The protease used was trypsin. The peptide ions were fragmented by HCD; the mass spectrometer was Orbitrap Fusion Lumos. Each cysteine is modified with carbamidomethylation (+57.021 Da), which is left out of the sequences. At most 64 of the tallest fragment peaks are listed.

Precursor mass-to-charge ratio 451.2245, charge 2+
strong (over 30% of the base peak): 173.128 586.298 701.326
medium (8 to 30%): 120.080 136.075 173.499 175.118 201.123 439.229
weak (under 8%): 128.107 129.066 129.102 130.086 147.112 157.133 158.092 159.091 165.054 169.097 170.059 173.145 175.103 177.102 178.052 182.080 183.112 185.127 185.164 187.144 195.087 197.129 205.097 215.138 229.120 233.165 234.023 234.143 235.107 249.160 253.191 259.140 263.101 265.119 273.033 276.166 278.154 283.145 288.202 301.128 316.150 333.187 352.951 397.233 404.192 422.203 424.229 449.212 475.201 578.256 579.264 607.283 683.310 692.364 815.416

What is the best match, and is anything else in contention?
  SLDFYTR | 99%

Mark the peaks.
y1 (175.118) | y2 (276.166) | y3 (439.229) | y4 (586.298) | y5 (701.326) | b2 (201.123) | b3 (316.150) | y1-17 (158.092) | y2-17 (259.140) | y3-17 (422.203) | y5-18 (683.310) | b2-18 (183.112) | a2 (173.128) | internal LD (229.120) | internal DF-28 (235.107) | internal DF (263.101) | internal YT (265.119) | immonium F (120.080) | immonium Y (136.075)

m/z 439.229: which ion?
m/z 439.229 is due to y3, that is, the last 3 residues (YTR), charge 1+.